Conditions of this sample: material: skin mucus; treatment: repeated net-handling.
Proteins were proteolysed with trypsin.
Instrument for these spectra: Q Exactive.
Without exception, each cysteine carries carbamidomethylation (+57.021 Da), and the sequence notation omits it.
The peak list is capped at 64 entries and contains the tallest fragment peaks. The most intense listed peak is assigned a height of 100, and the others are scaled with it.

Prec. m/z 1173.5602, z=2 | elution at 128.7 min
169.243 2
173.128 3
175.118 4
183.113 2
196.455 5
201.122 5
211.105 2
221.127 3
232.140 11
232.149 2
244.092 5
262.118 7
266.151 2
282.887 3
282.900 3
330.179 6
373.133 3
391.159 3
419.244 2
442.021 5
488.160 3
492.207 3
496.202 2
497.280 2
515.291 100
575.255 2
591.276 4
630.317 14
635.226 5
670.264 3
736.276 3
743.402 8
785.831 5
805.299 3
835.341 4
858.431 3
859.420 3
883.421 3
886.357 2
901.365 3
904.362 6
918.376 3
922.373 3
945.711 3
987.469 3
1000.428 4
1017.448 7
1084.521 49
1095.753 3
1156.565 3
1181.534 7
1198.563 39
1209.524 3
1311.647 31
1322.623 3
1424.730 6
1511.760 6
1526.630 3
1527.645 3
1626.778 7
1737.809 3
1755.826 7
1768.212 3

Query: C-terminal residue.
R, arginine.

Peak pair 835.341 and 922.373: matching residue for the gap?
It works out to 87.032, which fits serine (S) (residue mass 87.032).

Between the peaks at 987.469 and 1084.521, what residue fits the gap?
Gap of 97.052 observed, consistent with residue mass 97.053 for proline (P).

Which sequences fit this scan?
1. VTFNEEDSIINPEDIDPSVGR (confidence 0.99)

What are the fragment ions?
173.128 -> a2, 175.118 -> y1, 183.113 -> b2-H2O, 201.122 -> b2, 232.140 -> y2, 244.092 -> int NE, 262.118 -> int FN, 330.179 -> b3-H2O, 373.133 -> int NEE, 391.159 -> int FNE, 488.160 -> int NEED, 492.207 -> int TFNE, 497.280 -> y5-H2O, 515.291 -> y5, 591.276 -> b5, 630.317 -> y6, 743.402 -> y7, 835.341 -> b7, 858.431 -> y8, 904.362 -> b8-H2O, 922.373 -> b8, 987.469 -> y9, 1017.448 -> b9-H2O, 1084.521 -> y10, 1181.534 -> y11-NH3, 1198.563 -> y11, 1311.647 -> y12, 1424.730 -> y13, 1511.760 -> y14, 1626.778 -> y15, 1737.809 -> y16-H2O, 1755.826 -> y16